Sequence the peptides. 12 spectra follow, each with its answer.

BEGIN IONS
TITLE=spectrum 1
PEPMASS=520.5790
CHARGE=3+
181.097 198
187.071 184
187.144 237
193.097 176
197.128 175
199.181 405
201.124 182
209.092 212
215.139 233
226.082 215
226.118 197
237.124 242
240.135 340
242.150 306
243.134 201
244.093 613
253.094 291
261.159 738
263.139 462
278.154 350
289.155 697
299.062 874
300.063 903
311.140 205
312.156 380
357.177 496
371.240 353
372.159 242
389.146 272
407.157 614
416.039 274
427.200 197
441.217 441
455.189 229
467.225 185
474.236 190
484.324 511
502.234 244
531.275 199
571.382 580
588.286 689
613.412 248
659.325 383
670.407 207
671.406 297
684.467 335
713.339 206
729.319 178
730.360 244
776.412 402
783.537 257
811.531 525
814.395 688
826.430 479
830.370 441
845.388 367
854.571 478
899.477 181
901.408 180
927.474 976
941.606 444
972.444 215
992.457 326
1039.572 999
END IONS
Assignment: TTDHLFDAAFYMK (almost certain)
Theoretical neutral mass: 1558.7126 Da; Precursor mass error: +1.6 ppm; Share of listed intensity explained: 17%; Protein: DNA-directed RNA polymerase III subunit RPC1 (RPO31, P04051); Organism: Saccharomyces cerevisiae
Ions assigned: 278.154 [y2]; 441.217 [y3]; 455.189 [b4]; 588.286 [y4]; 659.325 [y5]; 713.339 [y6-NH3]; 730.360 [y6]; 830.370 [b7]; 845.388 [y7]; 901.408 [b8]; 972.444 [b9]; 992.457 [y8]

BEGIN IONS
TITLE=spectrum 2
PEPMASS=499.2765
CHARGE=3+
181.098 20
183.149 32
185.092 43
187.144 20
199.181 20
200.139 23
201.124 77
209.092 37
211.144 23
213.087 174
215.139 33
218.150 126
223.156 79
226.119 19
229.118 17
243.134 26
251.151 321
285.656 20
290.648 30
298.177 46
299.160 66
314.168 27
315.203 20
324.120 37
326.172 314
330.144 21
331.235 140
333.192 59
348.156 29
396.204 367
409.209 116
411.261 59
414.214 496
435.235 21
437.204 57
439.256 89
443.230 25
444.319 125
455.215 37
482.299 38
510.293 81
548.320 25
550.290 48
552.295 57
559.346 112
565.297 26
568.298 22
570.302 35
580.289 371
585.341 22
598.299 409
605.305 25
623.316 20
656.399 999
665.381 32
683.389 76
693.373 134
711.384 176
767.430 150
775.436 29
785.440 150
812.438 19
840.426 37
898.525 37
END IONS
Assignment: HLYPSIEPDIIAK (almost certain)
Theoretical neutral mass: 1494.8082 Da; Precursor mass error: -0.4 ppm; Share of listed intensity explained: 84%; Protein: Midasin (MDN1, Q12019); Organism: Saccharomyces cerevisiae
Ions assigned: 185.092 [int PS]; 200.139 [y2-H2O]; 201.124 [y2-NH3]; 213.087 [int PD]; 215.139 [int IE-CO]; 218.150 [y2]; 223.156 [a2]; 229.118 [int DI]; 243.134 [int IE]; 251.151 [b2]; 290.648 [b5-H2O++]; 298.177 [int PSI]; 326.172 [int PDI]; 330.144 [int YPS-H2O]; 331.235 [y3]; 348.156 [int YPS]; 396.204 [b3-H2O]; 414.214 [b3]; 439.256 [int PDII]; 444.319 [y4]; 455.215 [int IEPD]; 510.293 [int PDIIA]; 559.346 [y5]; 570.302 [a5]; 580.289 [b5-H2O]; 598.299 [b5]; 656.399 [y6]; 683.389 [a6]; 693.373 [b6-H2O]; 711.384 [b6]; 767.430 [y7-H2O]; 785.440 [y7]; 840.426 [b7]; 898.525 [y8]

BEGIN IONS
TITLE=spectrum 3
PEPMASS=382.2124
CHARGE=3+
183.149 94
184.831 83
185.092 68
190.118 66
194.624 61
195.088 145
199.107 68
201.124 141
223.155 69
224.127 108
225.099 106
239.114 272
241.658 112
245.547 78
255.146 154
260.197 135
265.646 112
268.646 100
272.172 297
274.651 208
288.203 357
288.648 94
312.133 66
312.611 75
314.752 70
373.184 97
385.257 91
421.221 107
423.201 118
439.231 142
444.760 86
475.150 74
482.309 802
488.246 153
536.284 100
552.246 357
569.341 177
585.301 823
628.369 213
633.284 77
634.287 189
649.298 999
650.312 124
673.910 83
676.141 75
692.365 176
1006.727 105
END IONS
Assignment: THLSHSPLPR (almost certain)
Theoretical neutral mass: 1143.6149 Da; Precursor mass error: +0.4 ppm; Share of listed intensity explained: 29%; Protein: Protein ROD1 (ROD1, Q02805); Organism: Saccharomyces cerevisiae
Ions assigned: 239.114 [b2]; 241.658 [y4++]; 255.146 [y2-NH3]; 272.172 [y2]; 288.648 [b5++]; 312.133 [int SHS]; 385.257 [y3]; 421.221 [b4-H2O]; 439.231 [b4]; 444.760 [y8-H2O++]; 482.309 [y4]; 569.341 [y5]

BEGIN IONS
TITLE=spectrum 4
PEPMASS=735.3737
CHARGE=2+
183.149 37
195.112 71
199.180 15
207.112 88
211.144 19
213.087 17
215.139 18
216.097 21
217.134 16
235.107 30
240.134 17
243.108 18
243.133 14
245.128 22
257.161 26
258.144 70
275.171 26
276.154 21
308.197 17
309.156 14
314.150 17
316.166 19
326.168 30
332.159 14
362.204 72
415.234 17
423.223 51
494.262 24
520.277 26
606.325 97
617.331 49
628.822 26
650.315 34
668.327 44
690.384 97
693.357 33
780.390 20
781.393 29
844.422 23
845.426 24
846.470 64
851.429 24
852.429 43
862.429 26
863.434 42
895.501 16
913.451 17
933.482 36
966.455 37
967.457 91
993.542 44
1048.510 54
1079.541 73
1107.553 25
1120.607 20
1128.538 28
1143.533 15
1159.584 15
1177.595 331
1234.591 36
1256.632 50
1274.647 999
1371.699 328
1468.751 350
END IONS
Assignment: SFNQFGVPFAVEK (highly likely)
Theoretical neutral mass: 1468.7351 Da; Precursor mass error: -1.5 ppm; Share of listed intensity explained: 11%; Protein: DNA polymerase alpha-binding protein (CTF4, Q01454); Organism: Saccharomyces cerevisiae
Ions assigned: 207.112 [a2]; 235.107 [b2]; 258.144 [y2-H2O]; 276.154 [y2]; 415.234 [y8-NH3++]; 690.384 [y6]; 846.470 [y8]; 993.542 [y9]

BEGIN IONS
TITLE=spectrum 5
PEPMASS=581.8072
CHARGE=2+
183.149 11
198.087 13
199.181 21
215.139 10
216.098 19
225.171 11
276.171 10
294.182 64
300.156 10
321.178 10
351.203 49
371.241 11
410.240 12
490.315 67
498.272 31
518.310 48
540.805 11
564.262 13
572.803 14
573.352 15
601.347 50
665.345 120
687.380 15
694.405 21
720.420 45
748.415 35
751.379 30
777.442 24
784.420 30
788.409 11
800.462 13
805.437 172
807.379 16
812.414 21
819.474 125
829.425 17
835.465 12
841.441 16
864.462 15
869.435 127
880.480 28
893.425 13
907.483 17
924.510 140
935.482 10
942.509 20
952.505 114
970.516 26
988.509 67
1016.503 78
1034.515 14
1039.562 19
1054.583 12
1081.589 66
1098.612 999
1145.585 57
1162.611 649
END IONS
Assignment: RITFM(ox)FGFK (almost certain)
Theoretical neutral mass: 1161.6005 Da; Precursor mass error: -0.5 ppm; Share of listed intensity explained: 49%; Protein: Acetyl-CoA carboxylase (ACC1, Q00955); Organism: Saccharomyces cerevisiae
Ions assigned: 276.171 [y2-H2O]; 294.182 [y2]; 351.203 [y3]; 371.241 [b3]; 490.315 [a4]; 498.272 [y4]; 518.310 [b4]; 572.803 [precursor-H2O++]; 601.347 [b5-CH4SO]; 665.345 [b5]; 748.415 [b6-CH4SO]; 784.420 [a6]; 805.437 [b7-CH4SO]; 812.414 [b6]; 829.425 [y7-CH4SO]; 841.441 [a7]; 869.435 [b7]; 893.425 [y7]; 942.509 [y8-CH4SO]; 952.505 [b8-CH4SO]; 988.509 [a8]; 1016.503 [b8]; 1162.611 [precursor]

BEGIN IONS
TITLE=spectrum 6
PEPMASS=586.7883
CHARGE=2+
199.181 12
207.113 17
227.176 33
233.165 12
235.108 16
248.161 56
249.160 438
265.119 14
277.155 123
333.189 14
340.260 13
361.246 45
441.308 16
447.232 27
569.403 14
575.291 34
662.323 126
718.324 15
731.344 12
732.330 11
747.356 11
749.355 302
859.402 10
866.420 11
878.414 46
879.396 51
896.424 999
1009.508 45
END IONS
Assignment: YIFSSQNGTR (almost certain)
Theoretical neutral mass: 1171.5622 Da; Precursor mass error: -0.1 ppm; Share of listed intensity explained: 90%; Protein: Nucleoporin NUP82 (NUP82, P40368); Organism: Saccharomyces cerevisiae
Ions assigned: 207.113 [int FS-CO]; 235.108 [int FS]; 249.160 [a2]; 277.155 [b2]; 333.189 [y3]; 447.232 [y4]; 575.291 [y5]; 662.323 [y6]; 731.344 [y7-H2O]; 732.330 [y7-NH3]; 749.355 [y7]; 878.414 [y8-H2O]; 879.396 [b8-H2O]; 896.424 [y8]; 1009.508 [y9]

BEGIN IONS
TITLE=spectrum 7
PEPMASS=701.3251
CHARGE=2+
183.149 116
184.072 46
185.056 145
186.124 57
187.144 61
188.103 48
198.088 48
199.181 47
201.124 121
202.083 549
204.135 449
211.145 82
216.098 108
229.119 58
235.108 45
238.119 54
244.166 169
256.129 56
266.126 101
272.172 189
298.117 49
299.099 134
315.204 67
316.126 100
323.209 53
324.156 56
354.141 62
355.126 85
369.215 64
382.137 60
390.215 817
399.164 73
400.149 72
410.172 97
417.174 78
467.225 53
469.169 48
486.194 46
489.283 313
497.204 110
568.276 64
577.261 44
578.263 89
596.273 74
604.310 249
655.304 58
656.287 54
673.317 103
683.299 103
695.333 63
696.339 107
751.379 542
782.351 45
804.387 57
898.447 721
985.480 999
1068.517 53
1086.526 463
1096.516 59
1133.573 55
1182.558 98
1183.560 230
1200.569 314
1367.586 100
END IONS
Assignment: SNNTSFFDVWGK (almost certain)
Theoretical neutral mass: 1400.6361 Da; Precursor mass error: -0.3 ppm; Share of listed intensity explained: 70%; Protein: ADP-ribosylation factor guanine nucleotide-exchange factor SEC7 (SEC7, P11075); Organism: Saccharomyces cerevisiae
Ions assigned: 184.072 [b2-H2O]; 185.056 [b2-NH3]; 186.124 [y2-H2O]; 188.103 [int NT-CO]; 198.088 [int NT-H2O]; 202.083 [b2]; 204.135 [y2]; 216.098 [int NT]; 235.108 [int SF]; 298.117 [b3-H2O]; 299.099 [b3-NH3]; 316.126 [b3]; 390.215 [y3]; 399.164 [b4-H2O]; 400.149 [b4-NH3]; 410.172 [int FFD]; 417.174 [b4]; 486.194 [b5-H2O]; 489.283 [y4]; 497.204 [int SFFD]; 604.310 [y5]; 751.379 [y6]; 898.447 [y7]; 985.480 [y8]; 1068.517 [y9-H2O]; 1086.526 [y9]; 1182.558 [y10-H2O]; 1200.569 [y10]

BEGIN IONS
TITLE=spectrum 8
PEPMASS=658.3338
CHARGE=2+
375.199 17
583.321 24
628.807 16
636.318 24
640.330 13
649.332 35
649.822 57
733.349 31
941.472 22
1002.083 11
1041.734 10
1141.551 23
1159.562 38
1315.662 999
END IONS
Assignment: RPTLDQTEAER (highly likely)
Theoretical neutral mass: 1314.6528 Da; Precursor mass error: +0.2 ppm; Share of listed intensity explained: 94%; Protein: E3 ubiquitin-protein ligase RSP5 (RSP5, P39940); Organism: Saccharomyces cerevisiae
Ions assigned: 375.199 [y3]; 583.321 [b5]; 649.332 [precursor-H2O++]; 649.822 [precursor-NH3++]; 733.349 [y6]; 941.472 [b8]; 1141.551 [b10]; 1159.562 [y10]; 1315.662 [precursor]

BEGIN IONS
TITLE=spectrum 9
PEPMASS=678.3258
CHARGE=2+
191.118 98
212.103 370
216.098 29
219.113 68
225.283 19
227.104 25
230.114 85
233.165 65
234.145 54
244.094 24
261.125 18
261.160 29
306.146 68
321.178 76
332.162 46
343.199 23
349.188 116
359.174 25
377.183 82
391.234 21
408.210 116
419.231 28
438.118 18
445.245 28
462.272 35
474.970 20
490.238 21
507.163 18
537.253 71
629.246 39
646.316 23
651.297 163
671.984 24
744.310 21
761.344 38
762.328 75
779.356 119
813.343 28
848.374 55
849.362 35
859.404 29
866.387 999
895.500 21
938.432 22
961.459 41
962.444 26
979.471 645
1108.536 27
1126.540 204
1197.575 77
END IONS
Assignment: ASAFLSQNESSSK (almost certain)
Theoretical neutral mass: 1354.6365 Da; Precursor mass error: +0.4 ppm; Share of listed intensity explained: 89%; Protein: Trafficking protein particle complex subunit 31 (TRS31, Q03337); Organism: Saccharomyces cerevisiae
Ions assigned: 191.118 [int AF-CO]; 212.103 [b3-H2O]; 216.098 [int SQ]; 219.113 [int AF]; 230.114 [b3]; 233.165 [int FL-CO]; 234.145 [y2]; 244.094 [int NE]; 261.160 [int FL]; 306.146 [int SAF]; 321.178 [y3]; 349.188 [a4]; 359.174 [b4-H2O]; 377.183 [b4]; 408.210 [y4]; 419.231 [int SAFL]; 490.238 [y9++]; 537.253 [y5]; 651.297 [y6]; 761.344 [y7-H2O]; 762.328 [y7-NH3]; 779.356 [y7]; 848.374 [y8-H2O]; 849.362 [y8-NH3]; 866.387 [y8]; 961.459 [y9-H2O]; 962.444 [y9-NH3]; 979.471 [y9]; 1108.536 [y10-H2O]; 1126.540 [y10]; 1197.575 [y11]

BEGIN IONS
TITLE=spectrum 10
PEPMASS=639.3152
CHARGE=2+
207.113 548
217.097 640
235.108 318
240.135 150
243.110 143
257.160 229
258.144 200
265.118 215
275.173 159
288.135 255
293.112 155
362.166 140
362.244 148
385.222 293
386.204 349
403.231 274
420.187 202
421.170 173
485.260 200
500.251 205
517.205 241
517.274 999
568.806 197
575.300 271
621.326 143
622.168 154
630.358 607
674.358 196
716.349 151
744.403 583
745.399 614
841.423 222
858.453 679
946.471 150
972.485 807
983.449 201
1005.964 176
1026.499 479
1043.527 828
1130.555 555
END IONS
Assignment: FSANNNLNQQK (almost certain)
Theoretical neutral mass: 1276.6160 Da; Precursor mass error: -0.1 ppm; Share of listed intensity explained: 74%; Protein: Uncharacterized protein YBL081W (YBL081W, P38180); Organism: Saccharomyces cerevisiae
Ions assigned: 207.113 [a2]; 217.097 [b2-H2O]; 235.108 [b2]; 243.110 [int NQ]; 257.160 [y2-H2O]; 258.144 [y2-NH3]; 275.173 [y2]; 288.135 [b3-H2O]; 385.222 [y3-H2O]; 386.204 [y3-NH3]; 403.231 [y3]; 420.187 [b4]; 500.251 [y4-NH3]; 517.205 [b5-NH3]; 517.274 [y4]; 630.358 [y5]; 744.403 [y6]; 841.423 [y7-NH3]; 858.453 [y7]; 972.485 [y8]; 1026.499 [y9-NH3]; 1043.527 [y9]; 1130.555 [y10]

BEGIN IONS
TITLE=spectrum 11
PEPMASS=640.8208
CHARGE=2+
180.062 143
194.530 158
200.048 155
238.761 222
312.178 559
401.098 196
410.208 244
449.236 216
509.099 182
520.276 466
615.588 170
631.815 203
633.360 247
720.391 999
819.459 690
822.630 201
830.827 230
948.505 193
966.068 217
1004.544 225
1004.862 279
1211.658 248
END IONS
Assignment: GTSSEVSLAHHR (almost certain)
Theoretical neutral mass: 1279.6269 Da; Precursor mass error: +0.1 ppm; Share of listed intensity explained: 55%; Protein: Protein SPA2 (SPA2, P23201); Organism: Saccharomyces cerevisiae
Ions assigned: 312.178 [y2]; 449.236 [y3]; 520.276 [y4]; 631.815 [precursor-H2O++]; 633.360 [y5]; 720.391 [y6]; 819.459 [y7]; 948.505 [y8]

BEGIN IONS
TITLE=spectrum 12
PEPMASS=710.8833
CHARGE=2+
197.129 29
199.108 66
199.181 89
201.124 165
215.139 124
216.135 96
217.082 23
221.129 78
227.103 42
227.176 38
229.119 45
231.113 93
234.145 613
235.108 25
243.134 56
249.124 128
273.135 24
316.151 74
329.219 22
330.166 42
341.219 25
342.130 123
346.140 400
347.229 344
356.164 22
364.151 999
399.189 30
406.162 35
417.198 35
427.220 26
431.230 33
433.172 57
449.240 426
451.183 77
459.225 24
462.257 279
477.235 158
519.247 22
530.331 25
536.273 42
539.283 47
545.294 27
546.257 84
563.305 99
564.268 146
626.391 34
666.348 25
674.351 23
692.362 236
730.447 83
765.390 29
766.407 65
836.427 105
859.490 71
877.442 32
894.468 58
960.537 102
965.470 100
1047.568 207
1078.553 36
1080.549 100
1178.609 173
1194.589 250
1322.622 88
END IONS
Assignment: IINWQNIGSFTK (highly likely)
Theoretical neutral mass: 1419.7510 Da; Precursor mass error: +0.7 ppm; Share of listed intensity explained: 10%; Protein: SRP-independent targeting protein 1 (SND1, Q04007); Organism: Saccharomyces cerevisiae
Ions assigned: 199.181 [a2]; 227.176 [b2]; 341.219 [b3]; 539.283 [y5]; 766.407 [y7]; 877.442 [y8-NH3]; 894.468 [y8]; 1080.549 [y9]; 1194.589 [y10]

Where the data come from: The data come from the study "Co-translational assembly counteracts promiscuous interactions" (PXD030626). Material from Saccharomyces cerevisiae was analysed. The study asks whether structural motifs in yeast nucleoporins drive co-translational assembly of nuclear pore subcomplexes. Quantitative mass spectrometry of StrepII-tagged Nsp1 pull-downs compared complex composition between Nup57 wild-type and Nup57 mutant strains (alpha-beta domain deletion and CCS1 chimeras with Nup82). The digest was prepared with trypsin. Instrument of acquisition: Orbitrap Fusion Lumos. Note that fragments of known charge are reported as if singly charged.